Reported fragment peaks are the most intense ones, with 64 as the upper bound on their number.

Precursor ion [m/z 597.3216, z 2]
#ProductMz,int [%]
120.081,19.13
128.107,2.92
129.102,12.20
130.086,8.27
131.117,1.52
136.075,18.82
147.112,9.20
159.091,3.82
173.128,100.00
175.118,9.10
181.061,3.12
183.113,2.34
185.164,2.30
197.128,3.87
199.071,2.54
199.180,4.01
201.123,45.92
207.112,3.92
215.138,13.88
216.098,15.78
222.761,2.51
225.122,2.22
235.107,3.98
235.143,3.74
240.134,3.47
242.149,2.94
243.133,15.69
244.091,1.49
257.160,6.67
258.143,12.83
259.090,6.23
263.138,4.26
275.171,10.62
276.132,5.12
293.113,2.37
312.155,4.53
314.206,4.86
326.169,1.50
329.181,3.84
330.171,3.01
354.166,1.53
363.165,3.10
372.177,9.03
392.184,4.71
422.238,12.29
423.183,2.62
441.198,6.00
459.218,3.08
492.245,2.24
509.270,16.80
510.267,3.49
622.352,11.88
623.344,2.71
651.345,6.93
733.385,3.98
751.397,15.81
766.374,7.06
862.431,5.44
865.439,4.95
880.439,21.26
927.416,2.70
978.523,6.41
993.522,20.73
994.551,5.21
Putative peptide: SLLEELSFQK (prob. 99%)
Elemental formula: C54H88N12O18
Calculated monoisotopic mass: 1192.6340 Da
Precursor error: -4.4 ppm
Matched intensity: 72%
Cleavages seen: 8 of 9
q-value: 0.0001
From protein: Centriolin (Cntrl, A2AL36)
Organism: Mus musculus
Order not shown by the fragments: S1-L2
Fragment matches: [(120.08, "immonium F"), (129.10, "y(1)-H2O"), (130.09, "y(1)-NH3"), (147.11, "y(1)"), (173.13, "a(2)"), (183.11, "b(2)-H2O"), (201.12, "b(2)"), (207.11, "int SF-CO"), (215.14, "int LE-CO"), (225.12, "int LE-H2O"), (235.11, "int SF"), (243.13, "int LE"), (257.16, "y(2)-H2O"), (258.14, "y(2)-NH3"), (259.09, "int EE"), (275.17, "y(2)"), (276.13, "int FQ"), (314.21, "b(3)"), (354.17, "int LEE-H2O"), (363.17, "int SFQ"), (372.18, "int LEE"), (422.24, "y(3)"), (492.25, "y(4)-NH3"), (509.27, "y(4)"), (622.35, "y(5)"), (733.39, "y(6)-H2O"), (751.40, "y(6)"), (862.43, "y(7)-H2O"), (880.44, "y(7)"), (993.52, "y(8)")]
Likely also present: SQLVDFLTDR, charge 2, m/z 597.31; its peaks: y(1) 175.12, b(2) 216.10, b(3) 329.18, y(5) 651.35, y(6) 766.37, y(7) 865.44, y(8) 978.52

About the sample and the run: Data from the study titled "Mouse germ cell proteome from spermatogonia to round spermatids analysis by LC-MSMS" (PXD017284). Source organism: Mus musculus. Peptides were produced with trypsin as the protease. Setup: Q Exactive HF, HCD.